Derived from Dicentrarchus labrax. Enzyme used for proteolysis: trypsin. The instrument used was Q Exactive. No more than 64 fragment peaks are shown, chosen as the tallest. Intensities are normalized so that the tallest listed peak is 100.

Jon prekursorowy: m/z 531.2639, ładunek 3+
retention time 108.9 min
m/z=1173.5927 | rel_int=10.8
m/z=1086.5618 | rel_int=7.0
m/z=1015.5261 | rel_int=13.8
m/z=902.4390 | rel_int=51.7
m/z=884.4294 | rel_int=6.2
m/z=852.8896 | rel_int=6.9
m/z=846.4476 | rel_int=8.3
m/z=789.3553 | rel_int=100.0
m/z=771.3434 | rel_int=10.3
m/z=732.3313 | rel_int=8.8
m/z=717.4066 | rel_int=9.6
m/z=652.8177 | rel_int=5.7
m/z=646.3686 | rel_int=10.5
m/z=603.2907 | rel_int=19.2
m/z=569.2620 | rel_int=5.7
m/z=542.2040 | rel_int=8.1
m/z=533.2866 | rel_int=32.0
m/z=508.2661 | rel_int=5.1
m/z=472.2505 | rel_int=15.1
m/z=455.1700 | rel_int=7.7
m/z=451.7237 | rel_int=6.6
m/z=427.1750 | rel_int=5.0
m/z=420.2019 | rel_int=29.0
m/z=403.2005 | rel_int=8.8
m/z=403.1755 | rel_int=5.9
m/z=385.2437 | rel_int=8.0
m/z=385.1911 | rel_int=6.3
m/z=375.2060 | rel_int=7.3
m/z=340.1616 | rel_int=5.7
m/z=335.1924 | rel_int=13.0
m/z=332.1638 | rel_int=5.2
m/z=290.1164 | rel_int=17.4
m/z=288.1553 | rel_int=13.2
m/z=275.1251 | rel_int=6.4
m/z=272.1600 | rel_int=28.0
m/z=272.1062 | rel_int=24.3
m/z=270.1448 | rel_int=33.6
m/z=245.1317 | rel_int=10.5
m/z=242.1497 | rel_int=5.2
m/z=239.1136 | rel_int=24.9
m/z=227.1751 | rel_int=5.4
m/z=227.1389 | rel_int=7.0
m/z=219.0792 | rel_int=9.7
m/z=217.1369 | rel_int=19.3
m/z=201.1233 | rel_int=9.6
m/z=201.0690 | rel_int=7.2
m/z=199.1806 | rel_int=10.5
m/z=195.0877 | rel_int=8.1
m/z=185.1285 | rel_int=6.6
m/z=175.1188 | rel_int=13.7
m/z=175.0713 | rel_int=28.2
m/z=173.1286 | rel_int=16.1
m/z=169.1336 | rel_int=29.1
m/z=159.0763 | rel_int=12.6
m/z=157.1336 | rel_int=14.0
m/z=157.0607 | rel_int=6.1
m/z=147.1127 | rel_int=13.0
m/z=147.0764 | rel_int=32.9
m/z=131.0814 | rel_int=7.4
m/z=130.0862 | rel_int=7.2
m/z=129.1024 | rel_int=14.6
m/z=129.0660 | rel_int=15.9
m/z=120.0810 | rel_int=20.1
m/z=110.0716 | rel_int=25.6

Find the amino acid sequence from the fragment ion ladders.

Precursor m/z = 531.2639, charge = 3+, neutral mass = 1590.770 Da.

We read the y series from the C-terminus, starting from water plus a proton (19.018):
y1 147.1127: +128.0949 = K
y3 335.1924: +188.0797 = a gap that may be G + M, or S + T (this step gives no order)
y4 472.2505: +137.0581 = H
y5 603.2907: +131.0402 = M
y6 732.3313: +129.0406 = E
y7 789.3553: +57.0240 = G
y8 902.4390: +113.0837 = L/I
y9 1015.5261: +113.0871 = L/I
y10 1086.5618: +71.0357 = A
y11 1173.5927: +87.0309 = S
From the last y ion to the intact peptide (MH+): 418.18 = a gap that this step does not resolve

b ladder (N-terminus first), start = proton (1.007):
b2 175.0713: +174.0640 = perhaps S + S
b3 288.1553: +113.0840 = L/I

The complement of y 1173.5927 lies 131.04 from b 288.1553: M

From these steps alone: [174.0640]LMSALLGEMH[188.0797]K. Mass does not tell L from I, so L stands for either.

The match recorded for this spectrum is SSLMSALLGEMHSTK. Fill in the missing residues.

174.0640: SS, 174.064 by calculation
188.0797: ST, 188.080 by calculation
Its calculated mass is 1590.775 Da, and the precursor gives 1590.770.

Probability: 0.99
Assignments:
| m/z | ion |
|---|---|
| 789.3553 | y7 |
| 902.4390 | y8 |
| 270.1448 | b3-H2O |
| 147.0764 | a2 |
| 175.0713 | b2 |
| 272.1600 | int(SAL) |
| 110.0716 | immonium H |
| 272.1062 | int(MSA-H2O) |
| 217.1369 | int(LM-CO) |
| 603.2907 | y5 |
| 290.1164 | int(MSA) |
| 173.1286 | int(SL-CO) |
| 472.2505 | y4 |
| 129.1024 | y1-H2O |
| 157.1336 | int(AL-CO) |
| 1015.5261 | y9 |
| 288.1553 | b3 |
| 335.1924 | y3 |
| 147.1127 | y1 |
| 159.0763 | int(SA) |
| 1173.5927 | y11 |
| 199.1806 | int(LL-CO) |
| 245.1317 | int(LM) |
| 771.3434 | y7-H2O |
| 219.0792 | int(MS) |
| 201.1233 | int(SL) |
| 403.2005 | int(LMSA) |
| 732.3313 | y6 |
| 385.2437 | int(SALL) |
| 455.1700 | int(GEMH) |
| 131.0814 | int(SA-CO) |
| 130.0862 | y1-NH3 |
| 201.0690 | int(MS-H2O) |
| 1086.5618 | y10 |
| 185.1285 | int(AL) |
| 451.7237 | y8++ |
| 884.4294 | y8-H2O |
| 157.0607 | b2-H2O |
| 652.8177 | y12++ |
| 227.1751 | int(LL) |
| 332.1638 | int(SLM) |
| 508.2661 | y9++ |